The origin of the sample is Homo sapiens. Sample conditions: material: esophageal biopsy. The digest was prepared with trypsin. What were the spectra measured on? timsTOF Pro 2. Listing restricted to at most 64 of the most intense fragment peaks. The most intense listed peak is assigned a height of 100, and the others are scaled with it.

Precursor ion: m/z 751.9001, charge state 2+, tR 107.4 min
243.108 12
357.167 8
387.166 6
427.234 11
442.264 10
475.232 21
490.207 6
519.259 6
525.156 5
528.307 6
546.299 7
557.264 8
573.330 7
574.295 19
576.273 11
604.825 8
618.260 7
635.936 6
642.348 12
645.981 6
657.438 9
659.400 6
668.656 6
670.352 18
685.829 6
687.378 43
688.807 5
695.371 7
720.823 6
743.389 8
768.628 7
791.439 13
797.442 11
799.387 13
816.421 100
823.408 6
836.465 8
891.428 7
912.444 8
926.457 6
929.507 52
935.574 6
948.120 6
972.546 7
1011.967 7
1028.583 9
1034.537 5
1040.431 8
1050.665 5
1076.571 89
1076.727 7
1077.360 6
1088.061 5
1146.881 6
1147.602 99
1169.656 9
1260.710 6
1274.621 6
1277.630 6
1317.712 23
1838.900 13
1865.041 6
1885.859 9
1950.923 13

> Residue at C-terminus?
It is arginine (R).

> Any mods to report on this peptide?
No.

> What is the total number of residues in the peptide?
The peptide has 14 residues.

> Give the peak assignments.
816.421 b8
1147.602 y10
1076.571 y9
929.507 b9
687.378 b7
1317.712 y12
475.232 y4
574.295 b6
670.352 b7-NH3
799.387 b8-NH3
243.108 b3
427.234 b5
1028.583 b10
743.389 prec-NH3++
557.264 b6-NH3
546.299 a6
1260.710 y11

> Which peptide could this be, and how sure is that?
* NAGLAFIELVNEGR: very high, 99%

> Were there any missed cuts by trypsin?
Zero missed sites.

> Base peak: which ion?
The peak at m/z 816.421 is assigned to b8, which represents the first 8 residues (NAGLAFIE), charge 1+.